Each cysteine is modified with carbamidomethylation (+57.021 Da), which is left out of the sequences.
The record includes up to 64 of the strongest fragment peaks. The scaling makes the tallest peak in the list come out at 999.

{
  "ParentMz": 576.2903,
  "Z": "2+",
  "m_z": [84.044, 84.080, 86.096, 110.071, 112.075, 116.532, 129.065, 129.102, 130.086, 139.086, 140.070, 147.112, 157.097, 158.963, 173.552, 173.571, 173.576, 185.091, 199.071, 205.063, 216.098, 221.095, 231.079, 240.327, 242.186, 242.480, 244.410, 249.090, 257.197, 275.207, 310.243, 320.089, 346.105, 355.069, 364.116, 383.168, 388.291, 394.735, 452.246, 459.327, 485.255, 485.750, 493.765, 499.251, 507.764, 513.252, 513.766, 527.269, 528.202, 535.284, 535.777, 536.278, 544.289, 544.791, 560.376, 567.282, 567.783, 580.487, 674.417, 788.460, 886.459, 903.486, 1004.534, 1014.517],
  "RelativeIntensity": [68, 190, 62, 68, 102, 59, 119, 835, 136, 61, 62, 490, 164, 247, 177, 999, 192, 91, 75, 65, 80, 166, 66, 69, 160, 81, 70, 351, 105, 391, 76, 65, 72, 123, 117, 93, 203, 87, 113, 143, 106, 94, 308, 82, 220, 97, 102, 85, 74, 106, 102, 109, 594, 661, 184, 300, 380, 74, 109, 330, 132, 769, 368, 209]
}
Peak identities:
  147.112 y_1 +K
  275.207 y_2 +K
  388.291 y_3 +L
  459.327 y_4 +A
  560.376 y_5 +T
  674.417 y_6 +N
  788.460 y_7 +N
  394.735 y_7++
  903.486 y_8 +D
  452.246 y_8++
  1004.534 y_9 +T
  249.090 b_2 +M[+15.9949]T
  364.116 b_3 +D
  129.102 y_1-H2O
  130.086 y_1-NH3
  257.197 y_2-H2O
  886.459 y_8-NH3
  493.765 y_9-H2O++
  185.091 b_2-CH4SO
  231.079 b_2-H2O
  346.105 b_3-H2O
  528.202 b_5-CH4SO
  221.095 a_2
  544.289 precursor-CH4SO++
  567.282 precursor-H2O++
  216.098 int. NT
  242.186 int. LK
  84.080 imm. K-NH3
  86.096 imm. L/I
  544.791 precursor-CH4SO++ isotope
  567.783 precursor-H2O++ isotope
Candidates, best first:
1. M[+15.9949]TDNNTALKK - 0.99
PTMs: oxidation on M1
Chemical formula: C46H82N14O18S
Precursor error: +0.7 ppm
Intensity explained: 65%
Residues whose order the peaks leave open: none

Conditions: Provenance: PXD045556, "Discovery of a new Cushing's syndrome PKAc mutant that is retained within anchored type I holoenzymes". Species listed for the study: Escherichia coli and Homo sapiens. Sample details: material: purified recombinant PKA catalytic subunit; genotype: PKAc W196G; method: nano-LC C18, Orbitrap Fusion, HCD DDA.